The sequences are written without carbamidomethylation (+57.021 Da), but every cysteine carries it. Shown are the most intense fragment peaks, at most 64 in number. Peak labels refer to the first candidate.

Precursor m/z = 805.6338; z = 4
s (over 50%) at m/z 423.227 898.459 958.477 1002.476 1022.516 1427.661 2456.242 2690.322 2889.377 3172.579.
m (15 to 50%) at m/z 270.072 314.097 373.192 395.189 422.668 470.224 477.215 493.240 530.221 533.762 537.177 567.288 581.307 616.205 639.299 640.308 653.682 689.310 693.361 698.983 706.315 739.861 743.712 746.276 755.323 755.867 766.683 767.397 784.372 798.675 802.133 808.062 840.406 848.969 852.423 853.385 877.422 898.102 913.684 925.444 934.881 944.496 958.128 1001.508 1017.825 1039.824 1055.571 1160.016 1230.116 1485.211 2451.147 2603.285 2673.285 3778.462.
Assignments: 314.10 b3-NH3, 423.23 y3, 530.22 b5, 639.30 y5, 746.28 b7-H2O, 852.42 y7, 1022.52 y9, 2456.24 y22, 2603.29 y23, 2673.29 y24-NH3, 2690.32 y24, 2889.38 y26
Leading candidate: NTDQASM(+15.99)PDNTAAQKVCHLVGINVTDFTR (90%)
Modified residues: oxidation on M7
Molecular formula: C133H215N41O48S2
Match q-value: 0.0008
Protein match: Myosin-11 (Myh11, O08638)
Taxon: Mus musculus
Precursor neutral mass: 3218.506 Da
Stretches of unproven order: N1-D3, Q4-A5, P8-V20, G21-I22, N23-V24, T25-D26, F27-R29

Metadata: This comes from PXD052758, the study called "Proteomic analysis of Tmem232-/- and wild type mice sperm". Sample from Mus musculus. Recorded for this sample: material: sperm from caudal epididymis; time: 8 weeks old; multiplexed genotypes: Tmem232 knockout and wild type. Digestion of the proteins employed trypsin. Instrument | timsTOF Pro. These are deconvoluted peaks, so an ion of higher charge, the precursor included, can appear at its 1+ m/z.